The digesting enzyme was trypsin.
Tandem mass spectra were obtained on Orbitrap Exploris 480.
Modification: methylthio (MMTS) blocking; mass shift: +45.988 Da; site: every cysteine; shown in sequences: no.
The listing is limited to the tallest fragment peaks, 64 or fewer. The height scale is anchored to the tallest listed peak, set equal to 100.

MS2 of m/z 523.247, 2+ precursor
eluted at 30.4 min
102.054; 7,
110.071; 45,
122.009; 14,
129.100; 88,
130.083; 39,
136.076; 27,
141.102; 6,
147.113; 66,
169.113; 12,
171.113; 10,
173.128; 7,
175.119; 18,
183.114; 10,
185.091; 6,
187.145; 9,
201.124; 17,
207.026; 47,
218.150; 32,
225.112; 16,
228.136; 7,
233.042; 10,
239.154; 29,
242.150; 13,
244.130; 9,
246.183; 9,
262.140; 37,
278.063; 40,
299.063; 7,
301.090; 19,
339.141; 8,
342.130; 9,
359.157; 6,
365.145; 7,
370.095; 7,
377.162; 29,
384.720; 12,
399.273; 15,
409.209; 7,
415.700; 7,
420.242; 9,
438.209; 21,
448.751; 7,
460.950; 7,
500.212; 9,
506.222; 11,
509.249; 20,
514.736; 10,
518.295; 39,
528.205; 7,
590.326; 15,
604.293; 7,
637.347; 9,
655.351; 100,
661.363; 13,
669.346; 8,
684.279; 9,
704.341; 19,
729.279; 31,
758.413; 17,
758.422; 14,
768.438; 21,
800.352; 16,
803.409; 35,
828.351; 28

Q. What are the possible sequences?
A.
* CGAIHSNVAK, 0.99

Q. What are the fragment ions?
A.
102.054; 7 n/a,
110.071; 45 imm H,
122.009; 14 a1,
129.100; 88 n/a,
130.083; 39 n/a,
136.076; 27 n/a,
141.102; 6 n/a,
147.113; 66 y1,
169.113; 12 n/a,
171.113; 10 internal-VA,
173.128; 7 n/a,
175.119; 18 n/a,
183.114; 10 n/a,
185.091; 6 n/a,
187.145; 9 n/a,
201.124; 17 y2-NH3,
207.026; 47 b2,
218.150; 32 y2,
225.112; 16 n/a,
228.136; 7 n/a,
233.042; 10 n/a,
239.154; 29 n/a,
242.150; 13 internal-GAI,
244.130; 9 n/a,
246.183; 9 n/a,
262.140; 37 n/a,
278.063; 40 b3,
299.063; 7 n/a,
301.090; 19 n/a,
339.141; 8 internal-HSN,
342.130; 9 n/a,
359.157; 6 n/a,
365.145; 7 b7^2+,
370.095; 7 n/a,
377.162; 29 n/a,
384.720; 12 y7^2+,
399.273; 15 n/a,
409.209; 7 n/a,
415.700; 7 n/a,
420.242; 9 y8^2+,
438.209; 21 internal-HSNV,
448.751; 7 y9^2+,
460.950; 7 n/a,
500.212; 9 a5,
506.222; 11 n/a,
509.249; 20 n/a,
514.736; 10 precursor-NH3^2+,
518.295; 39 y5,
528.205; 7 b5,
590.326; 15 n/a,
604.293; 7 n/a,
637.347; 9 y6-H2O,
655.351; 100 y6,
661.363; 13 n/a,
669.346; 8 n/a,
684.279; 9 n/a,
704.341; 19 n/a,
729.279; 31 b7,
758.413; 17 n/a,
758.422; 14 n/a,
768.438; 21 y7,
800.352; 16 a8,
803.409; 35 n/a,
828.351; 28 b8

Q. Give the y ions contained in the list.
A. y1, y2, y5, y6, y7, y8 and y9.

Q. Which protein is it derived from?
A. ATP synthase F(1) complex subunit gamma, mitochondrial (EOD39_8504, A0A444U3M8, Acipenser ruthenus), residues 71 to 80 (shared; other genes: 2).

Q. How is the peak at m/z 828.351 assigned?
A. The ion b8 gives the peak at m/z 828.351; it corresponds to the first 8 residues (CGAIHSNV), charge 1+.

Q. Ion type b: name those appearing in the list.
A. b2, b3, b5, b7 and b8.